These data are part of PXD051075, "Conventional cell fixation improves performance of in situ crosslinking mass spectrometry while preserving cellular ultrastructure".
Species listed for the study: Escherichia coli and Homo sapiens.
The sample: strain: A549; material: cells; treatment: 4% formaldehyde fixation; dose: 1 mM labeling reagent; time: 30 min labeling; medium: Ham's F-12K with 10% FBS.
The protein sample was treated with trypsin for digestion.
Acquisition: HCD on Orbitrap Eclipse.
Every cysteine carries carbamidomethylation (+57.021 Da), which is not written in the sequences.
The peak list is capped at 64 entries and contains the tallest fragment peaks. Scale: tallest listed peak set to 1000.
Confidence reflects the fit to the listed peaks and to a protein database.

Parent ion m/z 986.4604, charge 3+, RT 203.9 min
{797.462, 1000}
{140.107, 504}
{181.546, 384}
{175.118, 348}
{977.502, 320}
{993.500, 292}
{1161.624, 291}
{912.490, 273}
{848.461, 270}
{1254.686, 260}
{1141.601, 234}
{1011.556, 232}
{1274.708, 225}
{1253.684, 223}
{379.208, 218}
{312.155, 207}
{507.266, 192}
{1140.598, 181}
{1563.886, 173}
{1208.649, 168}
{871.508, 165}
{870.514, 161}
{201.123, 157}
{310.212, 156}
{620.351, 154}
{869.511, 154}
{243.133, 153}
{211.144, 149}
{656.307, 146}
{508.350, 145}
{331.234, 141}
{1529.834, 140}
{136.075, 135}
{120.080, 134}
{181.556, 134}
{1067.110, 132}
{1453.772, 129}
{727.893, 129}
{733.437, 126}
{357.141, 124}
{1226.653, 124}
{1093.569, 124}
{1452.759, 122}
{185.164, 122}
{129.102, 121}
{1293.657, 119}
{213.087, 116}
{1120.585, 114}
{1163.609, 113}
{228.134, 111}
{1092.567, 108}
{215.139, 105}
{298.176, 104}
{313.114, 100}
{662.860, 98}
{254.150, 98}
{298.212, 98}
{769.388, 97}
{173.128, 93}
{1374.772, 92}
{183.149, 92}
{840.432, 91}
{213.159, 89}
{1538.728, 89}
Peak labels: y1 175.12, y3 379.21, y4 507.27, y5 620.35, y6 733.44, y7 848.46, y8 977.50, y9 1161.62, y10 1274.71, b2-H2O 213.09, b3-H2O 312.16, F immonium 120.08, Y immonium 136.08
Best match: ETVYCLNDDDETEVLK[+56.0262]EDIIQGFR, toss-up, 40% or other, toss-up, 60%
Neutral mass: 2956.359 Da